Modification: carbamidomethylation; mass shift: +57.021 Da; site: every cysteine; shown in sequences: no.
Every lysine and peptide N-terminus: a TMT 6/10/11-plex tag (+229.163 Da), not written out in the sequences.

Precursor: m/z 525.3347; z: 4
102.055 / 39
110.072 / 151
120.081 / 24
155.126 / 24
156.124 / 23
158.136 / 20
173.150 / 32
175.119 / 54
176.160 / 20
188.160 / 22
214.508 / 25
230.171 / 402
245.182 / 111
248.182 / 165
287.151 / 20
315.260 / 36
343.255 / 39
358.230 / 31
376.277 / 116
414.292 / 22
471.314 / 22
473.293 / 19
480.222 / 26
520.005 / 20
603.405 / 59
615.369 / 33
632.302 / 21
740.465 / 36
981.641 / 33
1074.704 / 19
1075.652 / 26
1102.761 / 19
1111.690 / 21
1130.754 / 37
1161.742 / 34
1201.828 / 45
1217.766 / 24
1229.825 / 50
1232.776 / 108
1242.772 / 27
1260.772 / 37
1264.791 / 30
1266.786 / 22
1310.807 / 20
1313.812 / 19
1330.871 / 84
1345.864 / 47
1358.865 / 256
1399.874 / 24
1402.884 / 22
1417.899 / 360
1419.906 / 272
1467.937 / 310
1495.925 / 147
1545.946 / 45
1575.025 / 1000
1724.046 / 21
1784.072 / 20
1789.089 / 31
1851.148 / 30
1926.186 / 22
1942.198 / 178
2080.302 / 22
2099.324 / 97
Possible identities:
#1 GKDKELHNIK | fairly high
Modified residues: only the fixed ones; Chemical formula: C83[13C]16H168N20[15N]4O24; Calculated mass: 2097.3081 Da; Intensity explained: 33%; Residues the ladder does not order: G1-L6
Matched peaks: imm. E (102.055), imm. H (110.072), tag ion (230.171), y2 2+ (245.182), y1 (376.277), y3 (603.405), y4 (740.465), a6 (1330.871), b6 (1358.865), a7 (1467.937), b7 (1495.925)

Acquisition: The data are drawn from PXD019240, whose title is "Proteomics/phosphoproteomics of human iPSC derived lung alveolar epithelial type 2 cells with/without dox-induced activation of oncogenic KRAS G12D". Sample species: Homo sapiens. Recorded for this sample: strain: iPSC line with NKX2-1 GFP and SFTPC tdTomato reporters; material: iPSC-derived alveolar epithelial type 2 cells; genotype: doxycycline-inducible KRAS G12D in AAVS1; extract: whole proteome; tmt mix: doxycycline vs vehicle. Protease used: trypsin. For these measurements the instrument was Q Exactive HF-X. Fragment peaks have been charge-reduced to 1+ wherever their charge could be determined.